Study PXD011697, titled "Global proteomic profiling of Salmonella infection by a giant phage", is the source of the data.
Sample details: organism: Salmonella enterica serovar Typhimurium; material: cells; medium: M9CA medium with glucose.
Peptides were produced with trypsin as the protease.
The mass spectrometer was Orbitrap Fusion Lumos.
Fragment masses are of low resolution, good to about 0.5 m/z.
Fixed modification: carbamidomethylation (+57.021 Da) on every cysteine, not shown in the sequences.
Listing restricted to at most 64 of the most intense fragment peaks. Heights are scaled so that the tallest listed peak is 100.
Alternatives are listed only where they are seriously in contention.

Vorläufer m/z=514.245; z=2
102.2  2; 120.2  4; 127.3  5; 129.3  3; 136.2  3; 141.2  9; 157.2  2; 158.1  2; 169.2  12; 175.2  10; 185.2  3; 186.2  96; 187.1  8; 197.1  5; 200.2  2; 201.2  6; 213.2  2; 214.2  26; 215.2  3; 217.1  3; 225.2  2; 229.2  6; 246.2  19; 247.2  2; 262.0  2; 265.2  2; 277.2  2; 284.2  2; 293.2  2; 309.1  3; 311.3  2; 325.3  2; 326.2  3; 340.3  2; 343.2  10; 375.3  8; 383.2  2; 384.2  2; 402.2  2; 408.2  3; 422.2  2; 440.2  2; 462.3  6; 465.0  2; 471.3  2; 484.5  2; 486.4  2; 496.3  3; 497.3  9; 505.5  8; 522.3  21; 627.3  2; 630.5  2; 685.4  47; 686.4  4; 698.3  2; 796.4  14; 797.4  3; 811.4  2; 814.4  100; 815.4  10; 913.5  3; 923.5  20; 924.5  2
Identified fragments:
imm(F): 120.2
imm(Y): 136.2
y1-H2O: 157.2
y1: 175.2
a2: 186.2
b2-NH3: 197.1
b2: 214.2
y2-NH3: 229.2
y2: 246.2
b3-NH3: 326.2
b3: 343.2
y3: 375.3
prec-H2O^2: 505.5
y4: 522.3
y5: 685.4
y5+i: 686.4
y6-H2O: 796.4
y6: 814.4
y6+i: 815.4
y7: 913.5
Candidate sequences:
#1 NVEYFEAR	99%
Modifications: none | Calculated monoisotopic mass: 1026.4771 Da | Intensity explained: 72% | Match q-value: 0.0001 | Precursor neutral mass: 1026.475 Da